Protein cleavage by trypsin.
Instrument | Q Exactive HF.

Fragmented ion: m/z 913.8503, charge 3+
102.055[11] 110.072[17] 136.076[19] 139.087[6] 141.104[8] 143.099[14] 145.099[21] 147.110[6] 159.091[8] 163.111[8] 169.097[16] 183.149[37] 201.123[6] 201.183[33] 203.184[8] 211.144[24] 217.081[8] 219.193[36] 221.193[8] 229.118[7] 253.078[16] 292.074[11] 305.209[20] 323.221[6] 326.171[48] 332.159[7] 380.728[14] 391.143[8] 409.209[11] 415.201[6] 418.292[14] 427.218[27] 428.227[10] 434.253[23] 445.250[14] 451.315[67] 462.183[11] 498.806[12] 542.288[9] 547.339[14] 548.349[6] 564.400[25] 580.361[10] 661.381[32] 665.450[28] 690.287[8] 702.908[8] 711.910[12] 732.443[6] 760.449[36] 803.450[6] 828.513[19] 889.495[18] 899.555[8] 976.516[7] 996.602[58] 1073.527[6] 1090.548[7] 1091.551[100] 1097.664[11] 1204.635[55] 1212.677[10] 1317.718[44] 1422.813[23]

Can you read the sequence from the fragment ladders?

Neutral mass 2738.529 Da (precursor m/z 913.8503, 3+).

y ladder (C-terminus first), start = water + proton (19.018):
y1 451.315: +432.297 = K(+304.21)
y2 564.400: +113.085 = L/I
y3 665.450: +101.050 = T
y4 828.513: +163.063 = Y
y5 899.555: +71.042 = A
y6 996.602: +97.047 = P
y8 1212.677: +216.075 = a gap (could be D + T, or E + S, in either order)
y10 1422.813: +210.136 = a gap (could be L/I + P, in either order)
Remaining mass between the last y ion and MH+: 1316.72 = unidentified residues

b series, N-terminal residue first, counted from a proton (1.007):
b1 434.253: +433.246 = E with the terminal +304.21
b2 547.339: +113.086 = L/I
b3 661.381: +114.042 = N
b4 760.449: +99.068 = V
b5 889.495: +129.046 = E
b6 976.516: +87.021 = S
b7 1091.551: +115.035 = D
b8 1204.635: +113.084 = L/I
b9 1317.718: +113.083 = L/I

Together the steps give [iTRAQ8plex]-ELNVESDLL<210.136><216.075>PAYTLK[iTRAQ8plex], with each open stretch written as its mass. Mass does not tell L from I, so L stands for either.

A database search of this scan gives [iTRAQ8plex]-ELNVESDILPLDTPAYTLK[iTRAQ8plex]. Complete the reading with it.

210.136: PL, 210.137 by calculation
216.075: DT, 216.075 by calculation
The whole peptide comes to 2738.520 Da, against 2738.529 measured.

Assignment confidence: 0.99
Fragment annotation: imm. E = 102.06 | imm. Y = 136.08 | int(PA-CO) = 141.10 | int(PA) = 169.10 | int(LP-CO) = 183.15 | int(VE-CO) = 201.12 | int(LP) = 211.14 | int(ES) = 217.08 | int(VE) = 229.12 | int(PLD) = 326.17 | int(PAY) = 332.16 | int(PLDT) = 427.22 | b1 = 434.25 | y1 = 451.32 | y6 2+ = 498.81 | b2 = 547.34 | y2 = 564.40 | b3 = 661.38 | y3 = 665.45 | y10-H2O 2+ = 702.91 | y10 2+ = 711.91 | b4 = 760.45 | y4 = 828.51 | b5 = 889.50 | y5 = 899.56 | b6 = 976.52 | y6 = 996.60 | b7 = 1091.55 | b8 = 1204.64 | y8 = 1212.68 | b9 = 1317.72 | y10 = 1422.81